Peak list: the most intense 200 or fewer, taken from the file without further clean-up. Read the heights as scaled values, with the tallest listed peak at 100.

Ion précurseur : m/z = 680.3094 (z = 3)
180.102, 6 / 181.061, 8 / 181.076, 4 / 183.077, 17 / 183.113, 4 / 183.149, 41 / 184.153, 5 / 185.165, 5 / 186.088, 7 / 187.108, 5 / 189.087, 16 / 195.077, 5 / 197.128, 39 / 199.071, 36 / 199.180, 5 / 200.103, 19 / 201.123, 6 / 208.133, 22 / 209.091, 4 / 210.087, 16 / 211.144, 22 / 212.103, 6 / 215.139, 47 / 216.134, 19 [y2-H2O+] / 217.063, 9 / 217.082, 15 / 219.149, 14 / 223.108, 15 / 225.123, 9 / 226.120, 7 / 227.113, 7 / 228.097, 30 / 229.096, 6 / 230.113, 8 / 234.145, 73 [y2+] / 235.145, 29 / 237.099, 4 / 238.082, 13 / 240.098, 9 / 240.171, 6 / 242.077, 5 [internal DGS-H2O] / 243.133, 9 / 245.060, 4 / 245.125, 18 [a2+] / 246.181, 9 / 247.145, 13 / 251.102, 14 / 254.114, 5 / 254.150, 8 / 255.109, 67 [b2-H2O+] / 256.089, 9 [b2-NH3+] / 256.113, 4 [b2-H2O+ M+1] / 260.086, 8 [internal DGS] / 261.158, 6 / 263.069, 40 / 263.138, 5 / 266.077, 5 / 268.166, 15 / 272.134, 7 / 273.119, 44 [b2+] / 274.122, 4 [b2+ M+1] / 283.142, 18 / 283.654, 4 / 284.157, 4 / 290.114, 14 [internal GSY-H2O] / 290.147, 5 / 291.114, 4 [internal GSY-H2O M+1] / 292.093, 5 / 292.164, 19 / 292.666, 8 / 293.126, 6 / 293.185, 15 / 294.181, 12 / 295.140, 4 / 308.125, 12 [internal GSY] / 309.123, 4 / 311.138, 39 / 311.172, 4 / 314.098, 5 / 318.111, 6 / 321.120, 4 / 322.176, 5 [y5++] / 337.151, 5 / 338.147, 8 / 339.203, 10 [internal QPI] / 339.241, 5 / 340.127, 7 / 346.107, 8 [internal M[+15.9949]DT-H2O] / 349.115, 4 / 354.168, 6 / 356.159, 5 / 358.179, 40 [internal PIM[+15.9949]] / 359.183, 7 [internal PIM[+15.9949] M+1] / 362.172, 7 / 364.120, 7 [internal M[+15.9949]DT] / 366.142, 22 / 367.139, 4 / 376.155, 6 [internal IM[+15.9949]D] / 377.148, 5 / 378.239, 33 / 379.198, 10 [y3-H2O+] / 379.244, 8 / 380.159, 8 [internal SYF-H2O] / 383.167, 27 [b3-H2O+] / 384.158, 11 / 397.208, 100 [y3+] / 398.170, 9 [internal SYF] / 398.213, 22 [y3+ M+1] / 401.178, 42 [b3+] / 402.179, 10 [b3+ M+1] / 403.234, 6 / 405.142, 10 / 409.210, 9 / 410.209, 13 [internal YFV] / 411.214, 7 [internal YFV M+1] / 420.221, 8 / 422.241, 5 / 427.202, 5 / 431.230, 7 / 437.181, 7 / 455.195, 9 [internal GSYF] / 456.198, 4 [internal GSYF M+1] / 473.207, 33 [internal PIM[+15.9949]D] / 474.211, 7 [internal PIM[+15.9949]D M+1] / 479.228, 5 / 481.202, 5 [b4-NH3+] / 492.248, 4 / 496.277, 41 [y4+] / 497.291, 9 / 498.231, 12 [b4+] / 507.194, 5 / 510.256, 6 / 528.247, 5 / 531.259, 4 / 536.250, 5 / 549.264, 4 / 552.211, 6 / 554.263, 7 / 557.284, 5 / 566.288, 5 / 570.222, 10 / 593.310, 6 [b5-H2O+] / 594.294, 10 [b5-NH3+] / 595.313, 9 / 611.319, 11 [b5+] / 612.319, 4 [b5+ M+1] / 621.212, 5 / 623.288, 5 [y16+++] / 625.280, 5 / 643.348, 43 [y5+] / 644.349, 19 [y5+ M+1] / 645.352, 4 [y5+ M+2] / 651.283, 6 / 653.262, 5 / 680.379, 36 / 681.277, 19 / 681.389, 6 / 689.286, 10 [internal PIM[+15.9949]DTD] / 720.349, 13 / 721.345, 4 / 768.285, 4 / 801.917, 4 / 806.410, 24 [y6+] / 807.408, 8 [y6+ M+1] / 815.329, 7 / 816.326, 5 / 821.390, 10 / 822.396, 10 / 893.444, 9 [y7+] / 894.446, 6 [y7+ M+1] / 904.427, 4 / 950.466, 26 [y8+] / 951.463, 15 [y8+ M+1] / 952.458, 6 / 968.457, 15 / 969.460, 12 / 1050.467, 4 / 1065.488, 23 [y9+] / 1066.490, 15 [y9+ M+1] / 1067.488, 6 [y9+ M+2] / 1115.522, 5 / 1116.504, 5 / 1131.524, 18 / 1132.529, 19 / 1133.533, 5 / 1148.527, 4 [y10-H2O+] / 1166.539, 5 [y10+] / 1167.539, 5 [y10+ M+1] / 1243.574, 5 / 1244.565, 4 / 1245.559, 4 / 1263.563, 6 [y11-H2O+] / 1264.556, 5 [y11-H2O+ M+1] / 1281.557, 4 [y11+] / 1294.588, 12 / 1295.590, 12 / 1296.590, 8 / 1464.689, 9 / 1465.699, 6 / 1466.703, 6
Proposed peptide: [+57.0215]-NTQPIM[+15.9949]DTDGSYFVYSK
Certainty: moderate, 75%
Neutral mass: 2037.906 Da

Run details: Proteins were subjected to digestion with trypsin. Fragment spectra were generated by HCD and measured on Q Exactive.